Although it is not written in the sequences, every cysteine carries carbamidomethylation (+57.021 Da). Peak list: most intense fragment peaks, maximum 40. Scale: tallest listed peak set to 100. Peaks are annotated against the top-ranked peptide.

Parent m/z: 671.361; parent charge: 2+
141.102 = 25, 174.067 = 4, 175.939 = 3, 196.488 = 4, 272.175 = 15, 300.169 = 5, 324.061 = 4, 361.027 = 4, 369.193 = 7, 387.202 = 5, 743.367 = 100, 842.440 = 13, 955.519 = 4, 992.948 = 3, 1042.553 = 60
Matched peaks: y6+ 743.367; y7+ 842.440; y8+ 955.519; y9+ 1042.553; b2+ 300.169; b3+ 387.202; b3-H2O+ 369.193; a2+ 272.175
Candidate sequences:
1. LWSLVPQEVRD (highly likely)
Bonds covered: 4 of 10 | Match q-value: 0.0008 | Protein match: Large ribosomal subunit protein uL15 (rpl-27a, Q9BKU5) | Specificity: one end was not made by the enzyme

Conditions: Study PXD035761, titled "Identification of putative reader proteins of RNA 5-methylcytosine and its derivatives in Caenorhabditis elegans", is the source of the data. This sample is of Caenorhabditis elegans origin. Conditions of this sample: material: whole worm lysate, RNA bait pulldown; time: gravid adult; medium: NGM plates with E. coli HB101. The sample was digested using trypsin. For these measurements the instrument was Q Exactive. Fragments with a clear isotope pattern were recalculated as singly charged ions.